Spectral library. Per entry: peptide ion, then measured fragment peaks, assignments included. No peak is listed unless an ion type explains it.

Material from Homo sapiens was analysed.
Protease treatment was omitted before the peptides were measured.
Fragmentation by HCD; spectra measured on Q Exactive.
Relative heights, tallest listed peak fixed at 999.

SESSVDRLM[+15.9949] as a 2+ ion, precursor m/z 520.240
72.082	400	immonium V
84.045	117	immonium E-H2O
86.097	629	immonium L/I
102.055	181	immonium E
166.053	999	y1
189.087	722	a2
215.139	161	y2-CH4SO
217.082	768	b2
304.113	89	b3
435.243	69	y3
550.265	343	y4
649.335	207	y5
736.364	273	y6
759.400	210	y7-CH4SO
823.397	890	y7
Confidence: confident

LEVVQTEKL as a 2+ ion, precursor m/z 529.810
84.045	57	immonium E-H2O
84.081	103	immonium K-NH3
86.097	999	immonium L/I
101.071	59	immonium Q
102.055	103	immonium E
132.102	146	y1
171.149	51	internal VV-CO
199.144	30	internal VV
201.123	24	internal EV-CO
215.139	539	a2
228.134	27	internal VQ
229.118	24	internal EV
243.134	638	b2
260.198	86	y2
327.204	36	internal VVQ
342.202	130	b3
389.240	33	y3
490.288	104	y4
521.289	29	precursor-NH3^2
600.333	53	y5-H2O
601.319	60	y5-NH3
618.344	123	y5
699.398	24	y6-H2O
717.413	225	y6
816.479	403	y7
927.516	38	b8
945.527	106	y8
Confidence: confident

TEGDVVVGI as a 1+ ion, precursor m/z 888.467
72.081	413	immonium V
84.045	96	immonium E-H2O
86.097	689	immonium L/I
102.056	77	immonium E
132.102	165	y1
231.098	156	b2
272.123	160	internal GDV
288.119	78	b3
302.099	101	internal EGD
371.192	260	internal GDVV
385.135	178	b4-H2O
387.260	83	y4
401.165	128	internal EGDV
403.146	556	b4
474.220	188	a5
484.202	484	b5-H2O
502.214	650	b5
573.288	297	a6
583.271	701	b6-H2O
601.283	999	b6
672.355	117	a7
682.342	195	b7-H2O
700.350	271	b7
739.358	116	b8-H2O
757.369	97	b8
870.459	84	precursor-H2O
Confidence: confident

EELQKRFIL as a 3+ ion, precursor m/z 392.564
84.045	218	immonium E-H2O
84.081	38	immonium K-NH3
86.097	999	immonium L/I
101.071	50	immonium Q
102.055	60	a1
120.081	65	immonium F
132.102	359	y1
231.096	30	a2
241.082	83	b2-H2O
242.151	39	internal LQ
245.186	16	y2
259.094	15	b2
338.727	21	y5^2
354.166	44	b3-H2O
371.192	17	internal ELQ
383.714	48	b6-H2O^2
394.249	117	y6-NH3^2
402.758	58	y6^2
432.269	19	internal KRF
457.249	90	b7-H2O^2
459.301	173	y7^2
513.790	70	b8-H2O^2
514.816	51	y8-H2O^2
523.822	45	y8^2
545.357	101	internal KRFI
548.355	22	y4
676.448	49	y5
766.416	27	b6-H2O
804.508	24	y6
Confidence: confident

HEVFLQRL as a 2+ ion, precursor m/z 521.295
84.045	92	immonium E-H2O
86.097	803	immonium L/I
101.071	42	immonium Q
102.055	128	immonium E
110.072	999	immonium H
120.081	202	immonium F
132.102	233	y1
239.114	265	a2
249.098	138	b2-H2O
267.109	574	b2
338.179	42	a3
348.166	131	b3-H2O
366.177	130	b3
416.260	37	y3
455.750	66	b7^2
512.290	71	precursor-H2O^2
513.243	64	b4
676.415	280	y5
775.481	694	y6
904.525	522	y7
Confidence: confident